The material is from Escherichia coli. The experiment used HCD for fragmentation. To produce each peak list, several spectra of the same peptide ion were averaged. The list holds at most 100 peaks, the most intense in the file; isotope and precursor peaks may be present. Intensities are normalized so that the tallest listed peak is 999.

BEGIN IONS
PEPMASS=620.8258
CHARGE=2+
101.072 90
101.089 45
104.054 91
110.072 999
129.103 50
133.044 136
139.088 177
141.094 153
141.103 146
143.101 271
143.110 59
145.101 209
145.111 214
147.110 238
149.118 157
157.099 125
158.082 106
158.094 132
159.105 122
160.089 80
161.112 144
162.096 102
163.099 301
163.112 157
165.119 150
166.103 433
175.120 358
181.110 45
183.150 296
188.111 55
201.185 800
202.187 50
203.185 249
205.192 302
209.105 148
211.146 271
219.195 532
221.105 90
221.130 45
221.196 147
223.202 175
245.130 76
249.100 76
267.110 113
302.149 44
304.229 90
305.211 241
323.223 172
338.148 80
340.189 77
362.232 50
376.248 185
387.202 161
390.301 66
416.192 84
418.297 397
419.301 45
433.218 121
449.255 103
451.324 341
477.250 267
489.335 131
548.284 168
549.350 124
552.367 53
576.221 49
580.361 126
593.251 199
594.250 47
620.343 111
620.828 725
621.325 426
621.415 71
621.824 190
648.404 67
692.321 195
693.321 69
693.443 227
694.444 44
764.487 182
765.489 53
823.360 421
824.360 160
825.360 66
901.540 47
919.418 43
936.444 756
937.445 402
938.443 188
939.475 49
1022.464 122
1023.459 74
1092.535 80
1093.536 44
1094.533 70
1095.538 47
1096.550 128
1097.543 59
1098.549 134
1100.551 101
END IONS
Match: (itraq8)-LMVC(cam)GGGSR
Match probability: 0.99
PTMs: an iTRAQ 8-plex tag on the N-terminus and carbamidomethylation on C4 | Calculated mass: 1239.6371 Da | Share of listed intensity explained: 26% | Bonds covered: 5 of 8 | Order not shown by the fragments: G5-S8
Assigned peaks:
ion	m/z
parent(2+)	620.828
parent(2+) M+1	621.325
y8	823.360
b1	418.297
y1	175.120
whole tag	305.211
y6	593.251
y7	692.321
parent(2+) M+2	621.824
y8 M+1	824.360
immonium C(cam)	133.044
y1-17	158.094
y5	433.218
immonium M	104.054
y5-17	416.192
y7-17(2+)	338.148
y2-17	245.130
y7 M+1	693.321
b3	648.404
a1	390.301
y8 M+2	825.360
y6-17	576.221
y6 M+1	594.250
b1 M+1	419.301
y3-17	302.149